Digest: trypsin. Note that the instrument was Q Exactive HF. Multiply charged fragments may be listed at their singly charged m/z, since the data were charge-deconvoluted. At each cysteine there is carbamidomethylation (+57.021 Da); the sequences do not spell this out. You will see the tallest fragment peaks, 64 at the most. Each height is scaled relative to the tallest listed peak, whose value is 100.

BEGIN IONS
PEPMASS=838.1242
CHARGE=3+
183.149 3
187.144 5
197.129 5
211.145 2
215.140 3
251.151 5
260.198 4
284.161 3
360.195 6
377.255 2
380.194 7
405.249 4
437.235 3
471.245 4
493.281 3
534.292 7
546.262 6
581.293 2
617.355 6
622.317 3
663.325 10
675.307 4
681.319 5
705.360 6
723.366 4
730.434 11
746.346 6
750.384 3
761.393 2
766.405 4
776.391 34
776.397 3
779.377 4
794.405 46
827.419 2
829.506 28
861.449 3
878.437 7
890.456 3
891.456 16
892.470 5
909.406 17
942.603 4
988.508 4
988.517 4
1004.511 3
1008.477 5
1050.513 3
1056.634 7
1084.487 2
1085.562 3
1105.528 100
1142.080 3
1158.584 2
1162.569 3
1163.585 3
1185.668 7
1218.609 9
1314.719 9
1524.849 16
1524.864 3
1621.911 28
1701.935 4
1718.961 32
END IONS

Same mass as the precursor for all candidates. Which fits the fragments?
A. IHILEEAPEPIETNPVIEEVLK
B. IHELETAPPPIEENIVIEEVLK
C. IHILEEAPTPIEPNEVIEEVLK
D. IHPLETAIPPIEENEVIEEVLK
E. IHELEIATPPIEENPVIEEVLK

Choice B, IHELETAPPPIEENIVIEEVLK. b and y ions that find a matching peak: 5 for A, 20 for B, 5 for C, 5 for D and 8 for E.

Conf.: 99%
Fragment assignments: internal PI-CO = 183.149; internal PI = 211.145; b2 = 251.151; y2 = 260.198; b3 = 380.194; internal PPPI = 405.249; b8-H2O 2+ = 437.235; internal VIEE = 471.245; b4 = 493.281; internal PPPIE = 534.292; y5 = 617.355; b5 = 622.317; b6-H2O = 705.360; b6 = 723.366; y6 = 730.434; b7-H2O = 776.391; b7 = 794.405; y7 = 829.506; b8 = 891.456; y8 = 942.603; b9 = 988.508; b18-NH3 2+ = 1004.511; y9 = 1056.634; b10 = 1085.562; y10 = 1185.668; y11 = 1314.719; y13 = 1524.849; y14 = 1621.911; y15-NH3 = 1701.935; y15 = 1718.961